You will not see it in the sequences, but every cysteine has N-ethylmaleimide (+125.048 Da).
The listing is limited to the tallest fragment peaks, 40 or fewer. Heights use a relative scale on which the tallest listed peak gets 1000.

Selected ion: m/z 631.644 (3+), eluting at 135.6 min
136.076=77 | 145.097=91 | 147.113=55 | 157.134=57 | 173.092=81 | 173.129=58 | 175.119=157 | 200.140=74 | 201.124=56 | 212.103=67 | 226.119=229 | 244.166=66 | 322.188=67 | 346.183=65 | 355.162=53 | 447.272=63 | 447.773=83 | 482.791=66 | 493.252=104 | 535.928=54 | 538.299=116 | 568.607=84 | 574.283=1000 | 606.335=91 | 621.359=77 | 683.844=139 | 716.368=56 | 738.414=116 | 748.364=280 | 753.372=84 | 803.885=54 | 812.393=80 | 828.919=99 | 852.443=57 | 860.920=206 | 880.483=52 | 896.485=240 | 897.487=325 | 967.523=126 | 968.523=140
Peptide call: ATPQEAEDKAVM[Oxidation]LFGNR (confidence 99%)
Modifications: oxidation on M12
Formula: C80H129N23O28S
Calculated mass: 1891.9098 Da
Cleavages seen: 10 of 16
Protein: Protein hobbit (hob, Q9VZS7)
Protein positions: 2259-2275
Measured neutral mass: 1891.910 Da
Order taken from the database: A1-T2, A6-A10, G15-N16
Marked peaks: 145.097 is a2; 173.092 is b2; 175.119 is y1; 346.183 is y3; 355.162 is int(PQE); 493.252 is y4; 574.283 is y15+++; 606.335 is y5; 683.844 is y12++; 716.368 is y13-CH4SO++; 748.364 is y13++; 753.372 is y6; 803.885 is y14-NH3++; 812.393 is y14++; 828.919 is y15-CH4SO++; 852.443 is y7; 860.920 is y15++

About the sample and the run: Material from Drosophila melanogaster was analysed. Proteins were cut into peptides with trypsin. How were the spectra acquired? On Q Exactive Plus, using HCD.